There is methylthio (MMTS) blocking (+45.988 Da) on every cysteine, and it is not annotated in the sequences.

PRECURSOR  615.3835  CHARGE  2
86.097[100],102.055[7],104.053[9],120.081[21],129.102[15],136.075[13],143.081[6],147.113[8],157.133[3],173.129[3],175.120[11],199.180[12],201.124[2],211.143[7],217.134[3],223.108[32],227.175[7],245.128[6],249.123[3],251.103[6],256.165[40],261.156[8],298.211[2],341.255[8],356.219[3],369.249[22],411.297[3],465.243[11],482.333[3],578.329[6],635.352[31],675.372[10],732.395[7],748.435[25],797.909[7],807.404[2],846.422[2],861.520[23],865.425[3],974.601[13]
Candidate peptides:
#1 AAIILIGLGFNK (almost certain)
Monoisotopic mass: 1228.7543 Da
Bonds covered: 9 of 11
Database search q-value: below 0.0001
Species: Saccharomyces cerevisiae
Observed mass: 1228.752 Da
Order not shown by the fragments: G9-F10
Ion assignments:
ion	m/z
y1	147.11
y2	261.16
y4	465.24
y5	578.33
y6	635.35
y7	748.44
y8	861.52
y9	974.60
b2	143.08
b3	256.17
b4	369.25
b5	482.33
y1-H2O	129.10
a4	341.26
int. II-CO	199.18
int. II	227.18
int. AII	298.21
int. AIIL	411.30
immonium L/I	86.10
immonium F	120.08

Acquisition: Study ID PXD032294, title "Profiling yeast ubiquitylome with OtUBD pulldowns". Biological source: Saccharomyces cerevisiae. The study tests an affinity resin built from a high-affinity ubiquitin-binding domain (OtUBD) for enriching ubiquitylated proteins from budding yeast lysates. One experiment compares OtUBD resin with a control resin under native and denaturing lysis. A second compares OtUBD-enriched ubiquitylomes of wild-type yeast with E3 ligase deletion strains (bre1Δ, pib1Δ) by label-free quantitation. Conditions of this sample: material: whole cell lysate, affinity pulldown eluate; medium: YPD; time: mid-exponential phase. Enzyme: trypsin. The measurements were made on Q Exactive.